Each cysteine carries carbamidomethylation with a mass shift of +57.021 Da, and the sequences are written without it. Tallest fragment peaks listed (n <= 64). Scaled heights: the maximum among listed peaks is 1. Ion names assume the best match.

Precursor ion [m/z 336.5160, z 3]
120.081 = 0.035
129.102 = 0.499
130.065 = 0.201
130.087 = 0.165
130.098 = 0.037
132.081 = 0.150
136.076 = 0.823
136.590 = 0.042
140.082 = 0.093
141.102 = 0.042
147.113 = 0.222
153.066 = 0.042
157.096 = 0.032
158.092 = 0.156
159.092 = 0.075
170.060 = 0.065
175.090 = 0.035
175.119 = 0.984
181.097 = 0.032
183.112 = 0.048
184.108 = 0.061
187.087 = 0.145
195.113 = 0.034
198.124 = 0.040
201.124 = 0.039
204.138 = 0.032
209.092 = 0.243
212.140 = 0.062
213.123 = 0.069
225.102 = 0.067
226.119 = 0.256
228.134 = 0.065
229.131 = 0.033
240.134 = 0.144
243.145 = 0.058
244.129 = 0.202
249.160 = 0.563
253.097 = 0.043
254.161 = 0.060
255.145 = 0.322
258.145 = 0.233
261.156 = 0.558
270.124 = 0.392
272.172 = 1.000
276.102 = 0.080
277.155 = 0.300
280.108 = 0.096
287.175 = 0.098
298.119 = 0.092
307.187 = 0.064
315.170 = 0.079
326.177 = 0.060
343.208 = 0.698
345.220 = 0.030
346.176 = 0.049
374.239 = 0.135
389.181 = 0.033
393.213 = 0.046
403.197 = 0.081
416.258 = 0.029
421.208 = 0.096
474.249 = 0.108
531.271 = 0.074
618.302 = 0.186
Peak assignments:
- y1 +R, 175.119
- y2 +P, 272.172
- y2++, 136.590
- y3 +A, 343.208
- y4 +M, 474.249
- y5 +G, 531.271
- y6 +S, 618.302
- b2 +IY, 277.155
- y1-NH3, 158.092
- y2-H2O, 254.161
- y2-NH3, 255.145
- a2, 249.160
- internal IS-H2O, 183.112
- internal IS, 201.124
- internal ISG-H2O, 240.134
- internal ISG, 258.145
- internal SGM, 276.102
- internal YISG, 421.208
- imm Y, 136.076
What it could be: {"IYISGMAPR": "99%"}
Monoisotopic mass: 1006.5270 Da; Precursor error: -0.8 ppm; Share of listed intensity explained: 54%; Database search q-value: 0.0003; Protein match: Vitronectin (VTN, P04004); Position in protein: 354-362; Protein's organism: Homo sapiens; Order taken from the database: I1-Y2

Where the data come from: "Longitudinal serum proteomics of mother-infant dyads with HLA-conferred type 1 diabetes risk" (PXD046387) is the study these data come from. The sample derives from Homo sapiens. Sample conditions: material: serum; clinical group: HLA-conferred type 1 diabetes risk; time: time of delivery. The peptides come from proteins digested with trypsin. MS instrument: Q Exactive HF | fragmentation: HCD.